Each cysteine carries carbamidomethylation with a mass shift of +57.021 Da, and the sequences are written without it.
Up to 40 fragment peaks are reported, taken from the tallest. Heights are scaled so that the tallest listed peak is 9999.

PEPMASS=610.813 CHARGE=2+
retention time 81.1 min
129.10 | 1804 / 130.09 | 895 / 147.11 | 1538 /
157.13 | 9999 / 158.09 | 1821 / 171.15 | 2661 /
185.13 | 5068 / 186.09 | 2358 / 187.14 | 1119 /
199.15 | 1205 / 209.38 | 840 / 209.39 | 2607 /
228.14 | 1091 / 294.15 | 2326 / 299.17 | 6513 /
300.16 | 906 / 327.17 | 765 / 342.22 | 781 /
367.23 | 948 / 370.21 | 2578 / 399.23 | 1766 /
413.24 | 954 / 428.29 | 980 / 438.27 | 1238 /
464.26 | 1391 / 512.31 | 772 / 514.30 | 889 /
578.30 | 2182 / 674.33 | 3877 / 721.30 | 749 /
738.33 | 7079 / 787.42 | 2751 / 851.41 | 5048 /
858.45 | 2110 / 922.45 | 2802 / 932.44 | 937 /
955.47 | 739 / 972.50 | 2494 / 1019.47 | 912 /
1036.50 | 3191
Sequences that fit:
1. ALNALCNGLM[Oxidation]K | 99%
Formula: C50H89N15O16S2; Theoretical neutral mass: 1219.6053 Da; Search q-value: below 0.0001; Taxon: Drosophila melanogaster; Order not shown by the fragments: A1-L2, G8-L9
Fragment ions:
| m/z | ion |
|---|---|
| 129.10 | y1-18 |
| 130.09 | y1-17 |
| 147.11 | y1 |
| 157.13 | a2 |
| 158.09 | internal NA-28 |
| 185.13 | b2 |
| 186.09 | internal NA |
| 228.14 | internal LN |
| 294.15 | y2 |
| 299.17 | b3 |
| 342.22 | a4 |
| 370.21 | b4 |
| 464.26 | y4 |
| 514.30 | y5-64 |
| 578.30 | y5 |
| 674.33 | y6-64 |
| 721.30 | y6-17 |
| 738.33 | y6 |
| 787.42 | y7-64 |
| 851.41 | y7 |
| 858.45 | y8-64 |
| 922.45 | y8 |
| 972.50 | y9-64 |
| 1019.47 | y9-17 |
| 1036.50 | y9 |

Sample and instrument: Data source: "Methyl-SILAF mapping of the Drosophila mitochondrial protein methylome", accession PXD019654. organism=Drosophila melanogaster. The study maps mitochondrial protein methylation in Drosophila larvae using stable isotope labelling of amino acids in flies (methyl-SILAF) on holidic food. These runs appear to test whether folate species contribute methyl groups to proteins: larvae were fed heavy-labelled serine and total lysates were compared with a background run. Protein cleavage by trypsin. Which fragmentation method? HCD.